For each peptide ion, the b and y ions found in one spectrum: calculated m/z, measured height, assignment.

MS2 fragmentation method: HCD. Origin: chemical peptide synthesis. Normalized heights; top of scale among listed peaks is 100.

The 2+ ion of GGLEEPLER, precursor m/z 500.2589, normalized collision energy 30
(115.050, 1) = b2
(175.119, 8) = y1
(228.134, 20) = b3
(257.653, 14) = y4(2+)
(304.162, 5) = y2
(357.177, 8) = b4
(417.246, 3) = y3
(443.237, 2) = y7(2+)
(486.219, 2) = b5
(514.298, 100) = y4
(643.341, 61) = y5
(772.384, 64) = y6
(885.468, 2) = y7

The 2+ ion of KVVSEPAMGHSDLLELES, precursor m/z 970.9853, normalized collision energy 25
(228.171, 5) = b2
(235.092, 4) = y2
(327.239, 10) = b3
(348.177, 4) = y3
(414.271, 3) = b4
(477.219, 5) = y4
(543.314, 27) = b5
(562.282, 1) = b11(2+)
(590.303, 3) = y5
(619.795, 9) = b12(2+)
(676.337, 19) = b13(2+)
(703.387, 1) = y6
(711.404, 4) = b7
(732.879, 30) = b14(2+)
(797.401, 100) = b15(2+)
(842.444, 7) = b8
(853.943, 74) = b16(2+)
(899.466, 4) = b9
(905.446, 1) = y8
(918.464, 95) = b17(2+)
(1036.524, 6) = b10
(1042.505, 2) = y9
(1099.527, 4) = y10
(1123.556, 2) = b11
(1230.567, 2) = y11
(1238.583, 3) = b12
(1351.667, 3) = b13
(1398.657, 8) = y13
(1464.752, 2) = b14

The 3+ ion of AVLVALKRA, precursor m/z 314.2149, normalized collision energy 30
(171.113, 12) = b2
(244.171, 4) = y4(2+)
(246.156, 4) = y2
(279.690, 20) = y5(2+)
(284.197, 4) = b3
(329.224, 17) = y6(2+)
(374.251, 15) = y3
(385.766, 7) = y7(2+)
(435.300, 1) = y8(2+)
(487.335, 33) = y4
(558.372, 100) = y5
(657.441, 32) = y6
(770.525, 3) = y7

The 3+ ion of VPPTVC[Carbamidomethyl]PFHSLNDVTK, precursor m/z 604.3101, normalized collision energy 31
(147.113, 17) = y1
(197.128, 27) = b2
(248.160, 21) = y2
(347.229, 4) = y3
(457.241, 8) = y8(2+)
(576.299, 7) = y5
(579.301, 9) = y10(2+)
(659.316, 20) = y11(2+)
(689.383, 9) = y6
(708.851, 11) = y12(2+)
(732.851, 6) = b13(2+)
(759.375, 15) = y13(2+)
(776.415, 27) = y7
(807.901, 100) = y14(2+)
(856.427, 9) = y15(2+)
(913.474, 12) = y8
(1060.542, 4) = y9
(1157.595, 34) = y10
(1317.626, 11) = y11
(1416.694, 3) = y12

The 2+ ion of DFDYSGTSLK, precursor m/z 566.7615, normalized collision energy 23
(147.113, 4) = y1
(260.197, 2) = y2
(263.103, 55) = b2
(347.229, 4) = y3
(378.130, 47) = b3
(435.714, 1) = y8(2+)
(448.277, 2) = y4
(505.298, 18) = y5
(509.248, 5) = y9(2+)
(541.193, 5) = b4
(592.330, 48) = y6
(628.225, 3) = b5
(755.393, 42) = y7
(870.420, 100) = y8